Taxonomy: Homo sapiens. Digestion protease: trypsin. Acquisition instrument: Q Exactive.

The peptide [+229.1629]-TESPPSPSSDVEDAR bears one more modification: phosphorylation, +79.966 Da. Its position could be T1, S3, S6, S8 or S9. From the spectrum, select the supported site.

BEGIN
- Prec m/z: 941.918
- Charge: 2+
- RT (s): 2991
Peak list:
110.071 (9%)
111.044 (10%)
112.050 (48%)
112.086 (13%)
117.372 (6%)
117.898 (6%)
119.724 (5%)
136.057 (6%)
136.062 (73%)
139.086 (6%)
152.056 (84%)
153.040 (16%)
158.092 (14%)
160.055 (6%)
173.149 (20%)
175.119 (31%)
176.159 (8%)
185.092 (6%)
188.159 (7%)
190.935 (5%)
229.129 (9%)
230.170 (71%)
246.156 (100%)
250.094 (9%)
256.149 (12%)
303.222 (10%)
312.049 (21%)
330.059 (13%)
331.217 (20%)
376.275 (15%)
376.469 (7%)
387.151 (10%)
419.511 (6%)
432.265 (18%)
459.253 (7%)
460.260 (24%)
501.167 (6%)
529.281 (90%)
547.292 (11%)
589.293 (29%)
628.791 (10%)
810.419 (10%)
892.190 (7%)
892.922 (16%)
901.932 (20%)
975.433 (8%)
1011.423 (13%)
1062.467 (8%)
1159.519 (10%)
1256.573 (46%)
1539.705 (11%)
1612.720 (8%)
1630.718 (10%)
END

Modified at S3: [+229.1629]-TES[+79.9663]PPSPSSDVEDAR. Placement on S3 fits b1 at 331.217 and b2 at 460.260; placement on T1 does not. Take y12++ at 628.791, y11 at 1159.519 and y12 at 1256.573: this evidence fits S3 and not S6. Ion(s) y12++ at 628.791, y11 at 1159.519 and y12 at 1256.573: match for S3, no match for S8.

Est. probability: 0.99
Peak identities:
  175.119 y1
  246.156 y2
  589.293 y5
  975.433 y9
  1062.467 y10
  1159.519 y11
  1256.573 y12
  628.791 y12++
  331.217 b1
  460.260 b2
  158.092 y1-NH3
  229.129 y2-NH3
  529.281 b3-H3PO4
  810.419 b6-H3PO4
  1539.705 b13-H3PO4
  303.222 a1
  432.265 a2
  892.922 precursor-H3PO4++
  185.092 internal PS
  387.151 internal PSSD
  112.086 imm(R-NH3)
  230.170 cleaved tag